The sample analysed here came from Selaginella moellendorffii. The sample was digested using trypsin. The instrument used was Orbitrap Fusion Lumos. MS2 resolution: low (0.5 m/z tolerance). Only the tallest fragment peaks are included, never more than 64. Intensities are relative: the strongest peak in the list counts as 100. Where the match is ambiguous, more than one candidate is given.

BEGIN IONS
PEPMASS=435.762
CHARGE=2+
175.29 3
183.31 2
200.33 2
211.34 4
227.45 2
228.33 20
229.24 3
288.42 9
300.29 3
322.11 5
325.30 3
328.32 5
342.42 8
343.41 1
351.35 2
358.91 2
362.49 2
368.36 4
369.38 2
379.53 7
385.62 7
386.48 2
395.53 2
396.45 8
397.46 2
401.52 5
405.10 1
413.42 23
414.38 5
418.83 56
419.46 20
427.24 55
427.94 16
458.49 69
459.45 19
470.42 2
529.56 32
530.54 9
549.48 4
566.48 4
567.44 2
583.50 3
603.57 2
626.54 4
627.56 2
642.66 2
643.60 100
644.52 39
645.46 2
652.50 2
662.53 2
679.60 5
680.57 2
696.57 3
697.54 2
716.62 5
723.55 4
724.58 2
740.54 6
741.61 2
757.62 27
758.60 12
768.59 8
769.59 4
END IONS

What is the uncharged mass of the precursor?
Subtract 1.00728 from the m/z and multiply the result by 2: 869.509 Da.

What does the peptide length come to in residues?
8 residues.

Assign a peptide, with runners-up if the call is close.
INNAGLLR
Match confidence: secure, 99%
Other contenders: nothing close

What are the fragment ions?
m/z 175.29: y1
m/z 288.42: y2
m/z 401.52: y3
m/z 458.49: y4
m/z 529.56: y5
m/z 643.60: y6
m/z 757.62: y7
m/z 379.53: y7++
m/z 228.33: b2
m/z 342.42: b3
m/z 413.42: b4
m/z 470.42: b5
m/z 583.50: b6
m/z 696.57: b7
m/z 626.54: y6-NH3
m/z 740.54: y7-NH3
m/z 211.34: b2-NH3
m/z 325.30: b3-NH3
m/z 396.45: b4-NH3
m/z 566.48: b6-NH3
m/z 679.60: b7-NH3
m/z 427.24: p-H2O++
m/z 397.46: b4-NH3 isotope
m/z 414.38: b4 isotope
m/z 459.45: y4 isotope
m/z 530.54: y5 isotope
m/z 567.44: b6-NH3 isotope
m/z 627.56: y6-NH3 isotope
m/z 644.52: y6 isotope
m/z 680.57: b7-NH3 isotope
m/z 741.61: y7-NH3 isotope
m/z 758.60: y7 isotope

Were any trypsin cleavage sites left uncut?
None.

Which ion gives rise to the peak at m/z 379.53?
Identity of m/z 379.53: y7++ - the last 7 residues (NNAGLLR), charge 2+.